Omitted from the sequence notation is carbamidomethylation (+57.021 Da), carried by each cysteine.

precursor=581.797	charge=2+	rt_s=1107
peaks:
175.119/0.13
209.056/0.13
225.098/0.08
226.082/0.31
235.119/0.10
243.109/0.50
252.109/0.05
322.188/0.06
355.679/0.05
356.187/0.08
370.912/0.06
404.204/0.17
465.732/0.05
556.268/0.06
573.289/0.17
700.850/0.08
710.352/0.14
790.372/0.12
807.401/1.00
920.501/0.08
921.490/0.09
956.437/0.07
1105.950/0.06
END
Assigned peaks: 807.401 = y6, 243.109 = b2, 226.082 = b2-NH3, 573.289 = y4, 404.204 = y6 2+, 710.352 = y5, 175.119 = y1, 790.372 = y6-NH3, 235.119 = int. PH, 225.098 = b2-H2O, 322.188 = y2, 556.268 = y4-NH3, 252.109 = int. HN, 355.679 = y5 2+
Hits: {"NQIPHNHFR": "almost certain"}
Mods: none
Elemental formula: C51H75N19O13
Calculated monoisotopic mass: 1161.5792 Da
Matched intensity: 81%
Bond coverage: 6 of 8
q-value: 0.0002
Source protein: 60S ribosomal protein L13 (MMYC01_210216, A0A175VQB2)
Location: 6-14
Protein's organism: Madurella mycetomatis
Precursor neutral mass: 1161.579 Da

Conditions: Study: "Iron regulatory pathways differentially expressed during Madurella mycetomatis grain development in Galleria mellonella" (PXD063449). Species: Madurella mycetomatis. Sample details: strain: MM55; material: mycelia; treatment: iron limitation; time: 7 days; medium: iron-deplete yeast nitrogen base with glucose and glutamine, pH 6.5; extract: SDS lysate, FASP tryptic digest. Proteins were cut into peptides with trypsin. Instrument: Q Exactive; fragmentation: HCD.